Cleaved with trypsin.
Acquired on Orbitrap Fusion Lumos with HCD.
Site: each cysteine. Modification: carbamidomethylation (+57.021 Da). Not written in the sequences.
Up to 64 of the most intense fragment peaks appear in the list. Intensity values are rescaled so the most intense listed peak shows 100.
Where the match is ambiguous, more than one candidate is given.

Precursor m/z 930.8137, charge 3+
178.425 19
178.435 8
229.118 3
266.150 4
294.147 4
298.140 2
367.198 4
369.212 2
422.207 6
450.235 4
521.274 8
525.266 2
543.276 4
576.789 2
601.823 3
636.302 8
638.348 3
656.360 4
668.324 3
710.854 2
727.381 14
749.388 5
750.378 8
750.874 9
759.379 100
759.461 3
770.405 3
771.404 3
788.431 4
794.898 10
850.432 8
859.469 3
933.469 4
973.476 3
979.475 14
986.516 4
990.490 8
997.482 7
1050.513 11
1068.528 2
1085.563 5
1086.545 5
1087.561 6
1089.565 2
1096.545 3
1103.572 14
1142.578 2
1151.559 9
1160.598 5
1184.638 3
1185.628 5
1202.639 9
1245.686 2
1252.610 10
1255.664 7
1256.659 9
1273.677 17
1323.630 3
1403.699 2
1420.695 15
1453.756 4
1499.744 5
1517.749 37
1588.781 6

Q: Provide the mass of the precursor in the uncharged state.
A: From (m/z − 1.00728) × 3 we get 2789.419 Da.

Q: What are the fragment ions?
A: 294.147 y2 +M[+15.9949]K, 422.207 y3 +Q, 521.274 y4 +V, 636.302 y5 +D, 749.388 y6 +L, 850.432 y7 +T, 979.475 y8 +E, 1050.513 y9 +A, 1151.559 y10 +T, 1252.610 y11 +T, 1420.695 y13 +PA, 710.854 y13^2, 1517.749 y14 +P, 759.379 y14^2, 1588.781 y15 +A, 794.898 y15^2, 229.118 b2 +ID, 543.276 b6, 656.360 b7 +I, 770.405 b8 +N, 933.469 b9 +Y, 990.490 b10 +G, 1103.572 b11 +L, 1202.639 b12 +V, 1273.677 b13 +A, 986.516 y9-CH4SO, 1087.561 y10-CH4SO, 1453.756 y14-CH4SO, 1499.744 y14-H2O, 727.381 y14-CH4SO^2, 750.378 y14-H2O^2, 298.140 b3-H2O, 525.266 b6-H2O, 638.348 b7-H2O, 1085.563 b11-H2O, 1086.545 b11-NH3, 1184.638 b12-H2O, 1255.664 b13-H2O, 1256.659 b13-NH3, 1245.686 a13, 266.150 int. APP, 367.198 int. PPAT, 750.874 y14-H2O^2 isotope

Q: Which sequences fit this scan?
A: IDSVAGINYGLVAPPATTAETLDVQM[+15.9949]K (99%)

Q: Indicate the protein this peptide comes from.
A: Bactericidal permeability-increasing protein (BPI, P17213), residues 230 to 256.

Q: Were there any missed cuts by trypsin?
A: None.

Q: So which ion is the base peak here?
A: For m/z 759.379, the assignment is y14^2: the last 14 residues (PPATTAETLDVQMK), charge 2+.